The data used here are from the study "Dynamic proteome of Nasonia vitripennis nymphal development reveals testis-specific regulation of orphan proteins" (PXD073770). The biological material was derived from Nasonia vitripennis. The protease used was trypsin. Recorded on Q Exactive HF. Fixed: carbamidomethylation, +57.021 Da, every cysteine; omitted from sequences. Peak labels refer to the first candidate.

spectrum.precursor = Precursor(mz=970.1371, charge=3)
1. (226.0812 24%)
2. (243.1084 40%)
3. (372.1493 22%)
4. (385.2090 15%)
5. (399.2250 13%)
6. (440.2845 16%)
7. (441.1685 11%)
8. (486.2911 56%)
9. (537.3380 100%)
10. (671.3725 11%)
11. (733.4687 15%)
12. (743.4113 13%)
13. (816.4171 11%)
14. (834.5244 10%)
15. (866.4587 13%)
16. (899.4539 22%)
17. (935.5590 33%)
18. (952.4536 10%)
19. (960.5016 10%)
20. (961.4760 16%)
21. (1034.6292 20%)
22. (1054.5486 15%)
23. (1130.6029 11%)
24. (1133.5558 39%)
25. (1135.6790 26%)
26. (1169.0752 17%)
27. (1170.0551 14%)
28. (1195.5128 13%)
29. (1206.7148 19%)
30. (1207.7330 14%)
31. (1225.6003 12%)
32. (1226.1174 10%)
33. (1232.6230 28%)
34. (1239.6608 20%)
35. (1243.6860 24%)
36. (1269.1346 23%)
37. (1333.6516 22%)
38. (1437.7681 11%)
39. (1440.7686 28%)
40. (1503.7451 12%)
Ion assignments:
m/z 486.2911: y4
m/z 671.3725: y6 +GQ
m/z 899.4539: y8 +NN
m/z 1133.5558: y10 +YA
m/z 1232.6230: y11 +V
m/z 1503.7451: y14 +DGV
m/z 816.4171: y15(2+) +K
m/z 1169.0752: y22(2+)
m/z 1225.6003: y23(2+) +I
m/z 1269.1346: y24(2+) +S
m/z 1333.6516: y25(2+) +E
m/z 243.1084: b2 +NQ
m/z 372.1493: b3 +E
m/z 226.0812: b2-NH3
m/z 441.1685: b4-H2O
Shortlist:
1. NQESIDDSGAFIKDGVVYANNGQPLEK: 0.90
Intensity explained: 42%
Measured neutral mass: 2907.389 Da
Residues whose order the peaks leave open: N1-Q2, D6-I12, D14-V16, Y18-A19, G22-Q23, P24-K27
Likely interfering peptide: IIGDVSM(ox)ATVTTPVPPPVK/2 at m/z 969.54, with b4 399.2250, y4 440.2845, y5 537.3380, y9 935.5590, y10 1034.6292, y14 1440.7686